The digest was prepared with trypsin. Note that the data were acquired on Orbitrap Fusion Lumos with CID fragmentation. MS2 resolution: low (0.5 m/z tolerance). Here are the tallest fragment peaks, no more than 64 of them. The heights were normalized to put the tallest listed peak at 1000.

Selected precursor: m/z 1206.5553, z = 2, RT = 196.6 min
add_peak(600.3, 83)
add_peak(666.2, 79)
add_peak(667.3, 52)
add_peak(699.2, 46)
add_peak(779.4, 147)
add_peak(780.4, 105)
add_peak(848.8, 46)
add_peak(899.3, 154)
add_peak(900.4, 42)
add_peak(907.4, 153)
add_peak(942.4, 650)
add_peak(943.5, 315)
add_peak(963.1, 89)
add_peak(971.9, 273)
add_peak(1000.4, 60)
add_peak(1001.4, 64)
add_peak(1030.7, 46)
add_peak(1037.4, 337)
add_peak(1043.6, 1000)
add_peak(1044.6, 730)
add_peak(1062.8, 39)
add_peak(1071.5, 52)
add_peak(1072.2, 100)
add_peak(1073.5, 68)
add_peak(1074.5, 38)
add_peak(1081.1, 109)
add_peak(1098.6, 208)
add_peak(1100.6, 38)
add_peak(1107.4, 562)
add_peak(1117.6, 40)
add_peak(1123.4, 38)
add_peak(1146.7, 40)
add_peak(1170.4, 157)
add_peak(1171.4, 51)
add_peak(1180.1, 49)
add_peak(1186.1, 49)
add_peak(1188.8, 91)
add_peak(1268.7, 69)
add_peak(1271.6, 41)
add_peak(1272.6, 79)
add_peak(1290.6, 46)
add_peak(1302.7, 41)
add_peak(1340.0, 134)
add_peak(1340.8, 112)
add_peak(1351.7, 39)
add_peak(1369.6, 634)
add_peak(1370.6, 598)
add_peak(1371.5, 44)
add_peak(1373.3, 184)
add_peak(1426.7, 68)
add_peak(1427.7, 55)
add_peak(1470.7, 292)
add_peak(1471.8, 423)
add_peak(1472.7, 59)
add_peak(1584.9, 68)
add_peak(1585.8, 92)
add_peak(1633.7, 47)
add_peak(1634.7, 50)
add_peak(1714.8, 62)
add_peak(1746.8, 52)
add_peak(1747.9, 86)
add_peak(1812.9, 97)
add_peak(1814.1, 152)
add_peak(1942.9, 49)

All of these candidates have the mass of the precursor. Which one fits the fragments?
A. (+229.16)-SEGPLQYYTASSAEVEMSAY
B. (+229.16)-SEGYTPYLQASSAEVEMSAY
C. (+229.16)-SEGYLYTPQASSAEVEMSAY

Answer: C
Ion matches (b and y): 9 for A, 12 for B and 18 for C.

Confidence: secure
What each peak is: [(600.3, "y5"), (666.2, "b4"), (699.2, "y6"), (779.4, "b5"), (899.3, "y8"), (900.4, "y8+i"), (942.4, "b6"), (943.5, "b6+i"), (1043.6, "b7"), (1044.6, "b7+i"), (1073.5, "y10"), (1074.5, "y10+i"), (1268.7, "b9"), (1272.6, "y12"), (1351.7, "y13-H2O"), (1369.6, "y13"), (1370.6, "y13+i"), (1426.7, "b11"), (1427.7, "b11+i"), (1470.7, "y14"), (1584.9, "b13"), (1633.7, "y15"), (1634.7, "y15+i"), (1746.8, "y16"), (1812.9, "b15")]